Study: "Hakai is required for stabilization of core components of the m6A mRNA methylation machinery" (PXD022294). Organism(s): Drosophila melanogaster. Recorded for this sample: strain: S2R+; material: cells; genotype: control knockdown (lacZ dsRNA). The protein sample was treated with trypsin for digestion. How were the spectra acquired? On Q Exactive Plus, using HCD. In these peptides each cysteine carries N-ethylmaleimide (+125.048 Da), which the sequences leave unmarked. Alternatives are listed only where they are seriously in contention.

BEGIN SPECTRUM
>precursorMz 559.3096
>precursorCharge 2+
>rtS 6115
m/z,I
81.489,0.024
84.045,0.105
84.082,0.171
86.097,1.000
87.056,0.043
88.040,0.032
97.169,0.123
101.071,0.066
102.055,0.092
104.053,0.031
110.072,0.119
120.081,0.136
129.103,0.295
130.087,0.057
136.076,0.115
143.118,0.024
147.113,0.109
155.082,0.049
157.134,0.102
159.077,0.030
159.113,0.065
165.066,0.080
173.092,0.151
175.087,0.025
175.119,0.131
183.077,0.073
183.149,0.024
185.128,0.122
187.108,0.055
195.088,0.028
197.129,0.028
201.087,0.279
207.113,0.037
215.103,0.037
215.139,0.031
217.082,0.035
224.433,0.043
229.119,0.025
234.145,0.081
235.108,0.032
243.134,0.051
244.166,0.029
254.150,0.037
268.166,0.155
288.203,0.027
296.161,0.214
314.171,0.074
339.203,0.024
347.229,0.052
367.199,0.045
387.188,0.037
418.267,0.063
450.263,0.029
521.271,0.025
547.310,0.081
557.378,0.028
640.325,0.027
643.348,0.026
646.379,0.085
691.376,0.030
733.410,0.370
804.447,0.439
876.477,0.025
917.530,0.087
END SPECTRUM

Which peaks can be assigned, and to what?
y1+ +K (147.11), y2+ +S (234.15), y3+ +L (347.23), y4+ +A (418.27), y5+ +E (547.31), y6+ +V (646.38), y7+ +S (733.41), y8+ +A (804.45), y9+ +I (917.53), b2+ +EA (201.09), b3+ +I (314.17), y1-H2O+ (129.10), y1-NH3+ (130.09), y9-H2O++ (450.26), b2-H2O+ (183.08), b3-H2O+ (296.16), b4-H2O+ (367.20), a1+ (102.06), a2+ (173.09), internal AI-CO (157.13), internal AS (159.08), internal SV-CO (159.11), internal AI (185.13), internal SV (187.11), internal VE (229.12), internal ASVE (387.19), immonium E-H2O (84.05), immonium K-NH3 (84.08), immonium L/I (86.10)

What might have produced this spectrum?
EAIASVEALSK (99%)

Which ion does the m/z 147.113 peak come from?
m/z 147.113 is y1+: the last residue (K), charge 1+.

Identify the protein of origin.
Laminin subunit alpha (LanA, Q00174), residues 2232 to 2242; the same sequence is also encoded elsewhere (other genes: 1).

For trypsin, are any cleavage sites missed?
Missed cleavages: none.

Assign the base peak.
The signal at m/z 86.097 is annotated immonium L/I: the immonium ion of leucine or isoleucine.